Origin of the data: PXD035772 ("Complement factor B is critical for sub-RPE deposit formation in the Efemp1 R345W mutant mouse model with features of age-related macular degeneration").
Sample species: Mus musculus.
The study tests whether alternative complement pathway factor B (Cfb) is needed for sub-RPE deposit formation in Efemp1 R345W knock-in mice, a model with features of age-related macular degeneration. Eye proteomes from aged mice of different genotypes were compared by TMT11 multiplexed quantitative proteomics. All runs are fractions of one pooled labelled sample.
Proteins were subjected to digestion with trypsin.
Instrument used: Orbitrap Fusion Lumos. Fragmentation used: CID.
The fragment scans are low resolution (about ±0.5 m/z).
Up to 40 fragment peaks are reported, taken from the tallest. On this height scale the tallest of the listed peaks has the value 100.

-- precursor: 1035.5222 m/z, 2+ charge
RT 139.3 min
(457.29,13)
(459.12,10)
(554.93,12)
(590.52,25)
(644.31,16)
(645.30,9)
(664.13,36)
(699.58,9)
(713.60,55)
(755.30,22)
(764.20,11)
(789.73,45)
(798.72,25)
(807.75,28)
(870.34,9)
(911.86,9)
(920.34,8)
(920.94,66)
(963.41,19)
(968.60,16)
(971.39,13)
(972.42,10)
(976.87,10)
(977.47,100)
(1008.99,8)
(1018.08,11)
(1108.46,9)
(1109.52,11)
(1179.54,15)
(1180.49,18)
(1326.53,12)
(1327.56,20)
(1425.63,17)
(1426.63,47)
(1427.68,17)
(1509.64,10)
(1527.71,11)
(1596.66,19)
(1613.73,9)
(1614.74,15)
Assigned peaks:
457.29 → y4
459.12 → b2
554.93 → b8(2+)
644.31 → b4
645.30 → y6
664.13 → b10(2+)
713.60 → b11(2+) or y13(2+)
870.34 → b6
920.34 → b15(2+)
971.39 → b7
977.47 → b16(2+)
1108.46 → b8
1179.54 → b9
1326.53 → b10
1425.63 → b11
1426.63 → y13
1427.68 → y13 13C
1509.64 → b12-NH3
1596.66 → b13-NH3
1613.73 → b13
Candidates: {"(tmt)-NDANPETHAFVTSPEIV": "99%"}
PTMs: a TMT 6/10/11-plex tag on the N-terminus
Calculated mass: 2069.0268 Da
Error: +1.5 ppm
Bond coverage: 11 of 16
Organism: Mus musculus
Observed mass: 2069.030 Da
Stretches of unproven order: N1-D2, A3-N4, P5-E6, T12-S13, P14-E15